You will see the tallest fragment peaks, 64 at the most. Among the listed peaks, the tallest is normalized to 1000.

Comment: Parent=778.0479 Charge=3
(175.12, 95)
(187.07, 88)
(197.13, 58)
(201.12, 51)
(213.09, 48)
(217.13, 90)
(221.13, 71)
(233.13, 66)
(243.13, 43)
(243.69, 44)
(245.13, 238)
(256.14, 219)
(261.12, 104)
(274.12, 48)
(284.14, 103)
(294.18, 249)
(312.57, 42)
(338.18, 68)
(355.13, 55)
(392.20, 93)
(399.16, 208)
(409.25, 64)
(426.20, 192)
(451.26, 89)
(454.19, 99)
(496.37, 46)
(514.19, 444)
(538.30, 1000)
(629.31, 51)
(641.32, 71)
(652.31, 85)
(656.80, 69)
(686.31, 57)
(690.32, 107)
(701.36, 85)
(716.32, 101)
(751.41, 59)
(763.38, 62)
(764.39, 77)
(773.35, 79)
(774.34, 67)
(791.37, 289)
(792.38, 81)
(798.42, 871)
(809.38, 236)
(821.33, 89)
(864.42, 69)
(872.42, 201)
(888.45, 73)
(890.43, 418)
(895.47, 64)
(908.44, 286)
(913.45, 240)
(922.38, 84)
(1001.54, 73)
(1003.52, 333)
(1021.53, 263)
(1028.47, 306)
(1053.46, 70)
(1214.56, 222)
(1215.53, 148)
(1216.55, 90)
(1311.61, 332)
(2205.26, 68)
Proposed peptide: EGEGVVHTVIPWDDPYPFFK
Probability correct: 0.99
Next best: -
PTMs: none; Chemical formula: C112H154N24O31; Matched intensity: 77%; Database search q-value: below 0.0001; Source protein: Sperm-associated antigen 17 (MEDL_44342, A0A8S3TML4); Species: Mytilus edulis; Residues the ladder does not order: E1-G2, E3-T8, F19-K20
Interpreted peaks:
b2	187.07
internal TV	201.12
internal DP	213.09
internal PF-CO	217.13
y3^2	221.13
internal PY-CO	233.13
internal PF	245.13
internal PW-CO	256.14
internal PY	261.12
internal PW	284.14
y2	294.18
internal VHT	338.18
b4-H2O	355.13
internal PFF	392.20
internal PWD	399.16
internal HTVI	451.26
b5-H2O	454.19
internal PWDD	514.19
y4	538.30
internal PYPFF	652.31
b7-H2O	690.32
y5	701.36
b8-H2O	791.37
y6	798.42
b8	809.38
y14-H2O^2	872.42
b9-H2O	890.43
b9	908.44
y7	913.45
b10-H2O	1003.52
b10	1021.53
y8	1028.47
y9	1214.56
y10	1311.61

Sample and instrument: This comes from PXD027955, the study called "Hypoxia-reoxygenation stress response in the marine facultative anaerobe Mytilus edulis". The sample was prepared from Mytilus edulis. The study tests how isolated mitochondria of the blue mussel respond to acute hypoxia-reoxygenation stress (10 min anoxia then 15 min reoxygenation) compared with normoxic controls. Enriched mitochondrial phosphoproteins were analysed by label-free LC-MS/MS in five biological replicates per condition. Conditions of this sample: material: digestive gland mitochondria; extract: phosphoprotein enrichment; treatment: hypoxia-reoxygenation (10 min anoxia, 15 min reoxygenation). The peptides result from digestion with trypsin. Recorded on Q Exactive.